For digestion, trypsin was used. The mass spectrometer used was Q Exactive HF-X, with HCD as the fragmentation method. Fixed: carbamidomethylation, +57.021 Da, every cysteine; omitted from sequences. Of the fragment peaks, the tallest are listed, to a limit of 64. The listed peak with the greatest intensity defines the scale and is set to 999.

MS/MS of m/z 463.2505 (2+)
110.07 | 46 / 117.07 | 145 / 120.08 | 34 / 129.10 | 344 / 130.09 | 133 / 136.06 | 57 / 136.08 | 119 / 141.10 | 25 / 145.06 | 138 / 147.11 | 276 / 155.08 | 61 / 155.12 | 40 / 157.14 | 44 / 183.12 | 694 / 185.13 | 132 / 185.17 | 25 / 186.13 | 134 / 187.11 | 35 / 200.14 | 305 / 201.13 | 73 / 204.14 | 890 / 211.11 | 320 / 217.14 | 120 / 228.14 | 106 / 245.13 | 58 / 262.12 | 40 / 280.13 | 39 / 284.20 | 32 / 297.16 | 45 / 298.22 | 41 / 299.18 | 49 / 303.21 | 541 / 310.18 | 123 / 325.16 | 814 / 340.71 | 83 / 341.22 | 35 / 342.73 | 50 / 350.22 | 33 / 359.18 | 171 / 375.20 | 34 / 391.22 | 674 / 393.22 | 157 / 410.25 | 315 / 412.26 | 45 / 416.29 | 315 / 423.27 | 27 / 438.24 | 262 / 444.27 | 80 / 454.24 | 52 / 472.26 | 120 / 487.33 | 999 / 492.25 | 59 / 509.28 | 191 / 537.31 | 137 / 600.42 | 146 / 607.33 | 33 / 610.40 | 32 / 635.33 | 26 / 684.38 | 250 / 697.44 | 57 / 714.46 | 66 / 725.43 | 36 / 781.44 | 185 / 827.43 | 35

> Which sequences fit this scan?
GSPFNIYK (0.99)

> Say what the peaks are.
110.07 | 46 ? / 117.07 | 145 a2 / 120.08 | 34 imm F / 129.10 | 344 y1-H2O / 130.09 | 133 y1-NH3 / 136.06 | 57 ? / 136.08 | 119 imm Y / 141.10 | 25 ? / 145.06 | 138 b2 / 147.11 | 276 y1 / 155.08 | 61 ? / 155.12 | 40 ? / 157.14 | 44 ? / 183.12 | 694 ? / 185.13 | 132 ? / 185.17 | 25 ? / 186.13 | 134 ? / 187.11 | 35 ? / 200.14 | 305 ? / 201.13 | 73 ? / 204.14 | 890 ? / 211.11 | 320 ? / 217.14 | 120 ? / 228.14 | 106 ? / 245.13 | 58 ? / 262.12 | 40 ? / 280.13 | 39 ? / 284.20 | 32 ? / 297.16 | 45 ? / 298.22 | 41 ? / 299.18 | 49 ? / 303.21 | 541 ? / 310.18 | 123 y2 / 325.16 | 814 ? / 340.71 | 83 ? / 341.22 | 35 ? / 342.73 | 50 ? / 350.22 | 33 ? / 359.18 | 171 internal-PFN / 375.20 | 34 ? / 391.22 | 674 y6^2+ / 393.22 | 157 ? / 410.25 | 315 ? / 412.26 | 45 ? / 416.29 | 315 ? / 423.27 | 27 y3 / 438.24 | 262 ? / 444.27 | 80 ? / 454.24 | 52 precursor-H2O^2+ / 472.26 | 120 internal-PFNI / 487.33 | 999 ? / 492.25 | 59 ? / 509.28 | 191 ? / 537.31 | 137 y4 / 600.42 | 146 ? / 607.33 | 33 ? / 610.40 | 32 ? / 635.33 | 26 internal-PFNIY / 684.38 | 250 y5 / 697.44 | 57 ? / 714.46 | 66 ? / 725.43 | 36 ? / 781.44 | 185 y6 / 827.43 | 35 ?

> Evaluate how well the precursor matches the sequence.
A theoretical m/z of 463.2425 puts the error at +17.2 ppm.